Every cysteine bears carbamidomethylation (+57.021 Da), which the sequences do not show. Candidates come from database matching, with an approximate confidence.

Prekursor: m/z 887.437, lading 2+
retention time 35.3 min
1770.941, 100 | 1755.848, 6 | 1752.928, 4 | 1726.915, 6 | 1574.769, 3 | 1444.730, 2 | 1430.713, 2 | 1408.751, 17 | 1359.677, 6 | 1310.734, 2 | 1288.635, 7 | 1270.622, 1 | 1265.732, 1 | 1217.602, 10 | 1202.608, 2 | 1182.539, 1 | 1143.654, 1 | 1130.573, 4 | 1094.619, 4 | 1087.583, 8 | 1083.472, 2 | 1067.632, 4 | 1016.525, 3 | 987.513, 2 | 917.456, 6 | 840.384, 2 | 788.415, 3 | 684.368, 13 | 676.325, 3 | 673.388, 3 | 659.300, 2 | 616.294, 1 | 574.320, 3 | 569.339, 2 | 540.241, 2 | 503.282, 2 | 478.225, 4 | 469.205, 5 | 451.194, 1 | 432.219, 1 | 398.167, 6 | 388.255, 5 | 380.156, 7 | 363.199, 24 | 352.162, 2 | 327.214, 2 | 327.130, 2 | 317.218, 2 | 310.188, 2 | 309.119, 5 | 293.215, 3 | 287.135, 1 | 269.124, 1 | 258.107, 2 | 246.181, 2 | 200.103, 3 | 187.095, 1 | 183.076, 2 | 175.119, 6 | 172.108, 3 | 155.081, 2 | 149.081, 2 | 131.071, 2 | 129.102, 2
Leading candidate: QAGSAAASNVEDVADAAVK
Probability correct: 98%
Close rivals: n/a
Molecular formula: C72H120N22O30; Theoretical neutral mass: 1772.8541 Da; Backbone bonds with an ion: 15 of 18; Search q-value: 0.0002; From protein: Uncharacterized protein (LOC112272658, A0A2K1IX92); Position in protein: 140-158; Precursor neutral mass: 1772.859 Da; Residues whose order the peaks leave open: Q1-A2, G3-S4, V18-K19
Peak labels: y2 (246.181), y3 (317.218), y4 (388.255), y5 (503.282), y6 (574.320), y7 (673.388), y8 (788.415), y9 (917.456), y10 (1016.525), y11 (1130.573), y12 (1217.602), y13 (1288.635), y14 (1359.677), y15 (1430.713), y17 (1574.769), b2 (200.103), y1-18 (129.102), y13-18 (1270.622), b2-17 (183.076), b4-17 (327.130), b5-17 (398.167), b6-17 (469.205), b7-17 (540.241), b10-17 (840.384), b12-18 (1083.472), b13-18 (1182.539), a2 (172.108), internal-ADA (258.107), internal-AGSA (287.135)

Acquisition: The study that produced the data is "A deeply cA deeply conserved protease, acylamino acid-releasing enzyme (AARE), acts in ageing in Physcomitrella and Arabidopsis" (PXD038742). Protonema extracts; anti-GFP (GFP-Trap) immunoprecipitation of Citrine-tagged AARE; SDS-PAGE band excision or on-bead trypsin digestion, C18 StageTips; nanoLC-MS/MS on Orbitrap Q Exactive Plus; Mascot and MaxQuant label-free quantification. The sample: organism: Physcomitrella patens. Protease for the digest: trypsin.